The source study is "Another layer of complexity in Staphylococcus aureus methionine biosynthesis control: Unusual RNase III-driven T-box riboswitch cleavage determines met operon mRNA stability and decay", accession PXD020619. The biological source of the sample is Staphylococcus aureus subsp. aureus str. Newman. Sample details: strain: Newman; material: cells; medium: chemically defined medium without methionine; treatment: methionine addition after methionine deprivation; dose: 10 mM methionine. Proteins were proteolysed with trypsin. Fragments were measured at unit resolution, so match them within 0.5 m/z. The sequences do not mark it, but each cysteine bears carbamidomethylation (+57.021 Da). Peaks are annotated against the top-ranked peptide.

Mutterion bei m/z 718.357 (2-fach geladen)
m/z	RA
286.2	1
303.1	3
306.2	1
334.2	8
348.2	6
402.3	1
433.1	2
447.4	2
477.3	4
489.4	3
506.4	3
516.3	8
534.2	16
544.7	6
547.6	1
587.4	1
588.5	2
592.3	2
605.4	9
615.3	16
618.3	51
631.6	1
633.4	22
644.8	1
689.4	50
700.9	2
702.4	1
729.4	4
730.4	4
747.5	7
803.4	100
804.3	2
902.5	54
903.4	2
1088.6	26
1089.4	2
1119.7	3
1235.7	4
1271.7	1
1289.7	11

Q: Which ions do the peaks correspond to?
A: b(3) at 348.2 | y(4) at 477.3 | a(4) at 506.4 | b(4)-H2O at 516.3 | b(4) at 534.2 | y(9)++ at 544.7 | a(5) at 605.4 | b(5)-H2O at 615.3 | y(10)++ at 618.3 | b(5) at 633.4 | y(6) at 689.4 | b(6)-H2O at 729.4 | b(6)-NH3 at 730.4 | b(6) at 747.5 | y(7) at 803.4 | y(7) iso1 at 804.3 | y(8) at 902.5 | y(8) iso1 at 903.4 | y(9) at 1088.6 | y(9) iso1 at 1089.4 | b(9) at 1119.7 | y(10) at 1235.7 | b(11) at 1289.7

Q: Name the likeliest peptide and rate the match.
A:
1. SLFWVNPDCGLK	secure

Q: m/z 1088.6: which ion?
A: The ion y(9) accounts for m/z 1088.6: the last 9 residues (WVNPDCGLK), charge 1+.

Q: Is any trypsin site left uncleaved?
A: No missed cleavages.

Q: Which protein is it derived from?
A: 5-methyltetrahydropteroyltriglutamate--homocysteine methyltransferase (metE, A6QE38), residues 707 to 718.

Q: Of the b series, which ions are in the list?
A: b3, b4, b5, b6, b9 and b11.